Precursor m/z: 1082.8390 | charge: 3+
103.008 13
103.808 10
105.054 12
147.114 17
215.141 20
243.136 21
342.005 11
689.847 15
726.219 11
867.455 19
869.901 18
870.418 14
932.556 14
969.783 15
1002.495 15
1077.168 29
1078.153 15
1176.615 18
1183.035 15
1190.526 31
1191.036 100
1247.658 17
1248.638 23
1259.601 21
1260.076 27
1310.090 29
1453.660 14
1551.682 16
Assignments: [(147.114, "y1 +K"), (932.556, "y8"), (1176.615, "y10 +ED"), (1247.658, "y11 +A"), (689.847, "y12^2+ +M"), (869.901, "y15^2+ +TQM"), (1190.526, "y21^2+"), (243.136, "b2 +EL"), (867.455, "b7"), (215.141, "a2"), (1077.168, "precursor-NH3^3+")]
Candidate peptides:
  ELVTWTHPANDEDTQMMAEDNLRMSLAK	0.90
PTMs: none; Mass error: +4.9 ppm; Share of listed intensity explained: 38%; Bonds covered: 8 of 27; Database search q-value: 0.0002

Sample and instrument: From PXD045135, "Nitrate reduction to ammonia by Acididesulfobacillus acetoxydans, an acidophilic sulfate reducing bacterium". The specimen is from Acididesulfobacillus acetoxydans. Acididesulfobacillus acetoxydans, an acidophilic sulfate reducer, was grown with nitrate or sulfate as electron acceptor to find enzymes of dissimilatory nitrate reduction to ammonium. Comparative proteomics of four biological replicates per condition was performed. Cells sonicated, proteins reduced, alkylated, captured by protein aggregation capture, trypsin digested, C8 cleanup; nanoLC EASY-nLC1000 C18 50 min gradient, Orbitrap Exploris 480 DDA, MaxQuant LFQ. Experimental condition: strain: DSM 29876; material: cells; medium: anoxic basal medium with glycerol and yeast extract; time: mid-exponential phase; treatment: sulfate as electron acceptor (20 mM sulfate). Proteins were digested with trypsin. Spectra were recorded on Orbitrap Exploris 480 using HCD fragmentation.